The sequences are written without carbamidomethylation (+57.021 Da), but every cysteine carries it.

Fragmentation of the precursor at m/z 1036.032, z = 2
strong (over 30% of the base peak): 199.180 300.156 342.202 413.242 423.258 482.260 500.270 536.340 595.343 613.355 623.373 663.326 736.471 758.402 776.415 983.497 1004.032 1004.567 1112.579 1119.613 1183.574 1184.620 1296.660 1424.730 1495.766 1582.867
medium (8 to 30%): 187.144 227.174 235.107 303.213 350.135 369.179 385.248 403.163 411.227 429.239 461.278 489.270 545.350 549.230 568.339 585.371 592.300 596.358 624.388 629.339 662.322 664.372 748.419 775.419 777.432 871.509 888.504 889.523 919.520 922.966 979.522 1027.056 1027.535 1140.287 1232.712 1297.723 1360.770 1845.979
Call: LIDFSAQIAEGM[Oxidation]AYIERK
Posterior probability: 99%
Elemental formula: C92H147N23O29S | Bond coverage: 9 of 17 | Observed mass: 2070.049 Da
Fragment assignments:
1183.574,y10
342.202,b3
1296.660,y11
1004.032,p-64^2
1424.730,y12
983.497,y8
199.180,a2
1495.766,y13
303.213,y2
461.278,a4
227.174,b2
489.270,b4
350.135,int. DFS
592.300,y10^2
629.339,b6-18

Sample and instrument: The analysed material came from Homo sapiens. Digestion was done with trypsin. Fragmented using HCD.